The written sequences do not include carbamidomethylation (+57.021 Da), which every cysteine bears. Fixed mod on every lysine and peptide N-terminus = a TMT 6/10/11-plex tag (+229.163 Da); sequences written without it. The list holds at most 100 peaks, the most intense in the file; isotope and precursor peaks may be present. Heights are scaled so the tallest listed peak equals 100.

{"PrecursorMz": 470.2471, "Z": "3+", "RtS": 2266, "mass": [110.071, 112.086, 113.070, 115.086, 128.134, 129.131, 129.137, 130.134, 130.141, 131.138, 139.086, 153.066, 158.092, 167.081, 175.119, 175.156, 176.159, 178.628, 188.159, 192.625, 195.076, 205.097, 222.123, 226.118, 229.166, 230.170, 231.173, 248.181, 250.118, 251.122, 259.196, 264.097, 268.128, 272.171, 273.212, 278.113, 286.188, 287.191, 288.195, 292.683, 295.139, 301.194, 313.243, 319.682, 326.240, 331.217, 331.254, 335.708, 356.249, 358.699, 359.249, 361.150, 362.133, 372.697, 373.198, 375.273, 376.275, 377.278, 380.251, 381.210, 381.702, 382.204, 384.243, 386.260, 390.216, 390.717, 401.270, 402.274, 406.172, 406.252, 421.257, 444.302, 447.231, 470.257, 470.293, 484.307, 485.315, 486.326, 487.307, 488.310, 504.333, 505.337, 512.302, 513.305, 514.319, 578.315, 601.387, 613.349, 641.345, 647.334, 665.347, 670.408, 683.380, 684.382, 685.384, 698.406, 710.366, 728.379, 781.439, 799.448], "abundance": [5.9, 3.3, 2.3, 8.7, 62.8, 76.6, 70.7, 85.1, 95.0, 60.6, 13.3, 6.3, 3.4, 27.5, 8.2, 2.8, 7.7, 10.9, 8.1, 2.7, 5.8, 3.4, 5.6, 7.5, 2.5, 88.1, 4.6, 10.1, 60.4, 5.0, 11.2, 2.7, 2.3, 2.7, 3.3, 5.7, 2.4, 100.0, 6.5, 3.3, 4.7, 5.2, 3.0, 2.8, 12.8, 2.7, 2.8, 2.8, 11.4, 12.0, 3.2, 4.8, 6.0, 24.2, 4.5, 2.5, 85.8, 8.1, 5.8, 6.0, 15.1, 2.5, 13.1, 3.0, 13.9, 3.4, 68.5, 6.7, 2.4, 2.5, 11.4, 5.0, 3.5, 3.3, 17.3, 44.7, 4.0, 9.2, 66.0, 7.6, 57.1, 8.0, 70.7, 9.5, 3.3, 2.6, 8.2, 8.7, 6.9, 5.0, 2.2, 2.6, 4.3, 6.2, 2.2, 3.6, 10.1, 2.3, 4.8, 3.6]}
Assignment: GPQES[Phospho]PQK 0.99
PTMs: phosphorylation on S5 | Monoisotopic mass: 1407.7165 Da | Bonds covered: 7 of 7 | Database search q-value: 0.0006 | From protein: Serine/threonine-protein kinase 11-interacting protein (STK11IP, Q8N1F8) | Location: 478-485 | Order taken from the database: none
Matched peaks: y1 = 376.28, y2 = 504.33, y3 = 601.39, y3²⁺ = 301.19, b1 = 287.19, b2 = 384.24, b3 = 512.30, b4 = 641.35, y1-NH3 = 359.25, y2-H2O = 486.33, y2-NH3 = 487.31, y3-NH3²⁺ = 292.68, y4-H3PO4 = 670.41, y4-H3PO4²⁺ = 335.71, y5-H3PO4 = 799.45, b5-H3PO4 = 710.37, a1 = 259.20, a2 = 356.25, a3 = 484.31, a4 = 613.35, internal-PQ = 226.12, tag ion = 230.17, tag reporter = 128.13, tag reporter = 129.13, tag reporter = 129.14, tag reporter = 130.13, tag reporter = 130.14, tag reporter = 131.14, tag ion isotope = 231.17, b1 isotope = 288.20, y1 isotope = 377.28, a3 isotope = 485.32, y2-NH3 isotope = 488.31, y2 isotope = 505.34, b3 isotope = 513.31

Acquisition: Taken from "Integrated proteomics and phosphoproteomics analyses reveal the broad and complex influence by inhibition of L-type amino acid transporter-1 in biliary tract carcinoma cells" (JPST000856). Sampled organism(s): Homo sapiens. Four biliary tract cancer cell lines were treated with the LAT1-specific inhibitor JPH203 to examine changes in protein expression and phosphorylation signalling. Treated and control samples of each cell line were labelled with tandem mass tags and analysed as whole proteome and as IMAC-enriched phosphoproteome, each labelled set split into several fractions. Recorded for this sample: strain: KKU-100; material: biliary tract cancer cells; extract: IMAC phosphopeptide enrichment. The protein sample was treated with trypsin for digestion. Instrument | Q Exactive.